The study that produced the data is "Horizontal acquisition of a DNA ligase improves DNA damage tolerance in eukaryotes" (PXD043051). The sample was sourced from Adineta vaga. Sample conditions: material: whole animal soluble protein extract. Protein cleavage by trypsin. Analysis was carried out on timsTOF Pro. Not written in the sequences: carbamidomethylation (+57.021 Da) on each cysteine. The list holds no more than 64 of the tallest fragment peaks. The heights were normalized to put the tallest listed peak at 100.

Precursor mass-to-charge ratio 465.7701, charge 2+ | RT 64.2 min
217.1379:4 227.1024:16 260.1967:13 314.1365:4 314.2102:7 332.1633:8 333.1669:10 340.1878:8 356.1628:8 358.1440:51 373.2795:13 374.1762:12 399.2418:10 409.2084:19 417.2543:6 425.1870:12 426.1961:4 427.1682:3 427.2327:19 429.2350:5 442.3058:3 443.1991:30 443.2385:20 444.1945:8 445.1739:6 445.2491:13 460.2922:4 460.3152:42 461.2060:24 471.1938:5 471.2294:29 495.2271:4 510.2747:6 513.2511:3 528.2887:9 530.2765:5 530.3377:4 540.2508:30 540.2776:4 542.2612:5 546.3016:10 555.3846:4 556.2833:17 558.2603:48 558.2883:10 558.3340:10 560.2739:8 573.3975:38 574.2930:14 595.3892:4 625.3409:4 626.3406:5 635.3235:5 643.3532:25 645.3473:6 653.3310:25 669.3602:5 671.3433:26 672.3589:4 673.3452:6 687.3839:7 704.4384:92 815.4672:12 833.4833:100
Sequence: PEMISLIK (prob. 99%)
Elemental formula: C42H75N9O12S
Intensity explained: 66%
Cleavages seen: 6 of 7
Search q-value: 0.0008
Precursor neutral mass: 929.526 Da
Order taken from the database: I7-K8
Peak labels:
227.1024	b2
260.1967	y2
314.2102	ISL internal
332.1633	MIS internal
356.1628	EMI-H2O internal
358.1440	b3
373.2795	y3
374.1762	EMI internal
442.3058	y4-H2O
445.2491	MISL internal
460.3152	y4
461.2060	EMIS internal
471.2294	b4
540.2508	b5-H2O
555.3846	y5-H2O
558.2603	b5
573.3975	y5
643.3532	a6
653.3310	b6-H2O
671.3433	b6
704.4384	y6
815.4672	y7-H2O
833.4833	y7